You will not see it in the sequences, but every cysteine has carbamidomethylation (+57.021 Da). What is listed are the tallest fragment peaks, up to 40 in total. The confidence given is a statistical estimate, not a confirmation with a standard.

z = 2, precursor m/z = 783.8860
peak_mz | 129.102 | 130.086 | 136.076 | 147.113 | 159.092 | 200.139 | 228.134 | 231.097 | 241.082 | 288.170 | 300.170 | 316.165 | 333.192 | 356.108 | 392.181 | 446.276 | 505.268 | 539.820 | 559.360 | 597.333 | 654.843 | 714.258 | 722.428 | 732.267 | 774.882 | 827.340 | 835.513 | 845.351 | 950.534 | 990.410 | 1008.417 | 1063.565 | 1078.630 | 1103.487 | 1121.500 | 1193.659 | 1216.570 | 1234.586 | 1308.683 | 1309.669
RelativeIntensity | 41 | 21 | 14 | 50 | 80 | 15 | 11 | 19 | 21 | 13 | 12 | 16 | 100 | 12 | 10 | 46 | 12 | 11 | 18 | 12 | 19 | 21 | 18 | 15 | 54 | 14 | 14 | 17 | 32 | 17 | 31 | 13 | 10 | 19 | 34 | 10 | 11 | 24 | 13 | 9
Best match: EEDDKDLYILWK (0.99)
Formula: C72H107N15O24 | Calculated mass: 1565.7613 Da | Taxon: Homo sapiens | Precursor neutral mass: 1565.757 Da
Identified fragments:
mz,ion
129.102,y1-H2O
130.086,y1-NH3
136.076,immonium Y
147.113,y1
159.092,immonium W
231.097,a2
241.082,b2-H2O
300.170,LW internal
316.165,y2-NH3
333.192,y2
356.108,b3-H2O
392.181,DLY internal
446.276,y3
505.268,DLYI internal
539.820,y8^2+
559.360,y4
597.333,y9^2+
654.843,y10^2+
714.258,b6-H2O
722.428,y5
732.267,b6
774.882,precursor-H2O^2+
827.340,b7-H2O
835.513,y6
845.351,b7
950.534,y7
990.410,b8-H2O
1008.417,b8
1078.630,y8
1103.487,b9-H2O
1121.500,b9
1193.659,y9
1216.570,b10-H2O
1234.586,b10
1308.683,y10

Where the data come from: The biological source of the sample is Homo sapiens. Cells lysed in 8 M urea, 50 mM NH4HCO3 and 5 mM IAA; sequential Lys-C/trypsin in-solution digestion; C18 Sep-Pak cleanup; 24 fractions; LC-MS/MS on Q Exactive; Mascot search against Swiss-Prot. Recorded for this sample: run type: fraction series; strain: Hep3B; material: cells; health: hepatocellular carcinoma; method: Q Exactive, data-dependent LC-MS/MS; fraction: fraction 2. Fragmentation: HCD.